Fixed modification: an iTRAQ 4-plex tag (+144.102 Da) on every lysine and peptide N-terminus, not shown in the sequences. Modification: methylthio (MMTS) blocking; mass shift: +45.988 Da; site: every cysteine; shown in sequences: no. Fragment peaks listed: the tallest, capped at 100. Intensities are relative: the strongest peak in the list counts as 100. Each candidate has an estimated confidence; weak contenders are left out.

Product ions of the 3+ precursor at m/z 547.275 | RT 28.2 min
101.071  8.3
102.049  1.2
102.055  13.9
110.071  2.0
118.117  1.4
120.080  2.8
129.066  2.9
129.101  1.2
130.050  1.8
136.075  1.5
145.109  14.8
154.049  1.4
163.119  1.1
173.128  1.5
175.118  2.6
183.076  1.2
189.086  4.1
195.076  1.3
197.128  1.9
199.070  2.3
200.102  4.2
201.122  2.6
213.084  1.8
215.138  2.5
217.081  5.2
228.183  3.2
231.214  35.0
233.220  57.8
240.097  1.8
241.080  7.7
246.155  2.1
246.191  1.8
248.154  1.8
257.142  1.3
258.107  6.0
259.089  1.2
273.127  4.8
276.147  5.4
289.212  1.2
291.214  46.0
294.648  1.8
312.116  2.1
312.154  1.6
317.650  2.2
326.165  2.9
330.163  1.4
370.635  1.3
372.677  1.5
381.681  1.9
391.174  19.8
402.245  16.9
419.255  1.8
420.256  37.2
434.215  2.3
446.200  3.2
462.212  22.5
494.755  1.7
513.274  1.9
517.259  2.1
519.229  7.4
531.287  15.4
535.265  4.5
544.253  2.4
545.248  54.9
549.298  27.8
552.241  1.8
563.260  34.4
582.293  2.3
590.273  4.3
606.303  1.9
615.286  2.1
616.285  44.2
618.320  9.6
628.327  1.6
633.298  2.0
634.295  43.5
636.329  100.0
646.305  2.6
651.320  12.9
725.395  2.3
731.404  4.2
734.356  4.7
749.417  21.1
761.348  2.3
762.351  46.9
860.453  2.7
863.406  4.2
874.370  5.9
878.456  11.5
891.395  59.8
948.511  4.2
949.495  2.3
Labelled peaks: 291.214 is y1, 420.256 is y2, 549.298 is y3, 636.329 is y4, 749.417 is y5, 878.456 is y6, 276.147 is b1, 391.174 is b2, 462.212 is b3, 563.260 is b4, 634.295 is b5, 762.351 is b6, 891.395 is b7, 402.245 is y2-H2O, 531.287 is y3-H2O, 618.320 is y4-H2O, 731.404 is y5-H2O, 860.453 is y6-H2O, 494.755 is y7-H2O++, 545.248 is b4-H2O, 616.285 is b5-H2O, 874.370 is b7-NH3, 248.154 is a1, 434.215 is a3, 535.265 is a4, 606.303 is a5, 734.356 is a6, 863.406 is a7, 173.128 is int. LS-CO, 189.086 is int. SE-CO, 199.070 is int. SE-H2O, 200.102 is int. AQ, 201.122 is int. LS, 217.081 is int. SE, 240.097 is int. QE-H2O, 241.080 is int. EE-H2O, 258.107 is int. QE, 259.089 is int. EE, 312.154 is int. ELS-H2O, 330.163 is int. ELS, 101.071 is imm. Q, 102.055 is imm. E, 145.109 is tag ion
Peptide: MDATAQELSEEK [99%]
Modified residues: only the fixed ones; Share of listed intensity explained: 78%; Bond coverage: 11 of 11

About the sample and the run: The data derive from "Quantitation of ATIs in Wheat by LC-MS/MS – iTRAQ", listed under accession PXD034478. Species listed for the study: Triticum aestivum and Triticum turgidum subsp. durum. Experimental condition: material: wholemeal flour (grain); extract: total extractable protein (50% 1-propanol, Tris-HCl, DTT), tryptic peptides; itraq mix: control cultivar (114, 116) and ATI-silenced line (115, 117). The protease used was trypsin. Instrument = Q Exactive HF.